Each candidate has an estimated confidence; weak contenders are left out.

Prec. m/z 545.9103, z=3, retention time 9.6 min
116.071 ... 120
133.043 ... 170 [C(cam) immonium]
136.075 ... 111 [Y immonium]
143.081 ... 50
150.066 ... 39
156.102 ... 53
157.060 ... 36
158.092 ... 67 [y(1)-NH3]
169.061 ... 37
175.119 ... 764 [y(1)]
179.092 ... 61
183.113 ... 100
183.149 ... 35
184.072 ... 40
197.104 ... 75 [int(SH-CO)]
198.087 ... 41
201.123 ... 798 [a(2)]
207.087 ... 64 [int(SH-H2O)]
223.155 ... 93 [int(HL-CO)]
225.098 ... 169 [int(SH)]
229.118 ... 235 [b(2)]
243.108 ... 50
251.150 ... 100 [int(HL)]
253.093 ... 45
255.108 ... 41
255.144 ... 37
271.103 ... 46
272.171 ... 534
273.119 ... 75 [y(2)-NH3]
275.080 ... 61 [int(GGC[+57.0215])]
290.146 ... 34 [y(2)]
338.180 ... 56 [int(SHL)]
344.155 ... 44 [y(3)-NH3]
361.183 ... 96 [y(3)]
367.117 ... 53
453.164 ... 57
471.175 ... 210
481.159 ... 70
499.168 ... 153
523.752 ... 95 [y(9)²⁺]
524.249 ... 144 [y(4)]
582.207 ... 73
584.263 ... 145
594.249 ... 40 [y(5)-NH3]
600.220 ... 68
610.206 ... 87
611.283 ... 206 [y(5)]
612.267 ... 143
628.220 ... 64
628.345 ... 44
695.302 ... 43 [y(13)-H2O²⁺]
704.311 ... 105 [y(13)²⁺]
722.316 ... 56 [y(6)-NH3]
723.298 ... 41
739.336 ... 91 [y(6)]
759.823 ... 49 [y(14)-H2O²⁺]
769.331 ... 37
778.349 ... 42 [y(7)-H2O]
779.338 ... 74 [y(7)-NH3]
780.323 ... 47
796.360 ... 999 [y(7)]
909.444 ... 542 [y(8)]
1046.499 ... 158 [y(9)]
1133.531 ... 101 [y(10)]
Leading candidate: VEGGC[+57.0215]SHLGQSYADR (almost certain, 99%)
Molecular formula: C66H102N22O25S | Monoisotopic mass: 1634.7107 Da | Error: -1.0 ppm | Intensity explained: 68% | Cleavages seen: 11 of 14 | From protein: Collagen alpha-1(III) chain (COL3A1, P02461) | Protein's organism: Homo sapiens | Cleavage: one end was not made by the enzyme

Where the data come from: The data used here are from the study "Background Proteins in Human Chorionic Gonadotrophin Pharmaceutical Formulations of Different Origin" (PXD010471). Sample species: Homo sapiens. Protein cleavage by trypsin. Spectra were acquired by HCD fragmentation; the instrument was Q Exactive.